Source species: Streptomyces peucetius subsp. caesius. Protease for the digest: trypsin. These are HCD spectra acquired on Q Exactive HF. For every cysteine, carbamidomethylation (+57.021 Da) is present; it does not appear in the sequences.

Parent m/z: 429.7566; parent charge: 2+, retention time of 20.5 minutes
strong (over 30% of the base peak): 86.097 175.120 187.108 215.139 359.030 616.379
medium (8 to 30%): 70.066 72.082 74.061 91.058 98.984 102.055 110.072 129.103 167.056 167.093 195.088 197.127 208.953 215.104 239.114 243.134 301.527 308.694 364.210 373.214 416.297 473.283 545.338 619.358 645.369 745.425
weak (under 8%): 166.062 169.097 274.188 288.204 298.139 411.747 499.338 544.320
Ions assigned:
86.097,immonium L/I
102.055,immonium E
175.120,y1
215.139,a2
243.134,b2
288.204,y2
308.694,y5^2
364.210,y6-18^2
373.214,y6^2
416.297,y3
545.338,y4
616.379,y5
745.425,y6
Putative IDs:
1. LEAEKLR | firm
Formula: C37H67N11O12; Mass error: +1.8 ppm; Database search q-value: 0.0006; From protein: Cellulose-binding protein (OGH68_25175, A0ABY6IFF8); Residues: 215-221; Taxon: Streptomyces peucetius; Neutral mass: 857.499 Da